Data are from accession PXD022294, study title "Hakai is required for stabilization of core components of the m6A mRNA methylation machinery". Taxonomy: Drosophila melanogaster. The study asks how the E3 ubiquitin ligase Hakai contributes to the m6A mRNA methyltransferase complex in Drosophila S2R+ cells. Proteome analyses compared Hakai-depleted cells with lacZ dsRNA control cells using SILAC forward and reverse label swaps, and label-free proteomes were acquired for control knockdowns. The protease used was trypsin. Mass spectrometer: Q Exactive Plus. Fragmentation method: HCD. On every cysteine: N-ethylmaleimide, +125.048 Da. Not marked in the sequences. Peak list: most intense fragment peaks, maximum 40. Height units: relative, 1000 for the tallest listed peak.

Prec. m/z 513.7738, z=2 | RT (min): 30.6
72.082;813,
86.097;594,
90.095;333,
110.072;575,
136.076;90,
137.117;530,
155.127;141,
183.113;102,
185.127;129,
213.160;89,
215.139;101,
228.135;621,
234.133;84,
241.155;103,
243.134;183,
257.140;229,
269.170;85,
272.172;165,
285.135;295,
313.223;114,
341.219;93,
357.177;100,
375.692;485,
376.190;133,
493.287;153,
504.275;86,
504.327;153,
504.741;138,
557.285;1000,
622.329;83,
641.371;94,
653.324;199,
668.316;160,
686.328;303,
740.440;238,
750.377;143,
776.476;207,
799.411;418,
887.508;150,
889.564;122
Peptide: AGVLEPAM(ox)SK(+8)
Confidence: 75%
Measured neutral mass: 1025.533 Da
Peaks accounted for: {"72.082": "Imm-V", "86.097": "Imm-L/I", "137.117": "y1-H2O", "155.127": "y1", "213.160": "int(VL)", "215.139": "int(LE-CO)", "228.135": "b3", "243.134": "int(LE)", "313.223": "a4", "341.219": "b4", "493.287": "y5-CH4SO", "557.285": "y5", "622.329": "y6-CH4SO", "668.316": "y6-H2O", "686.328": "y6", "799.411": "y7"}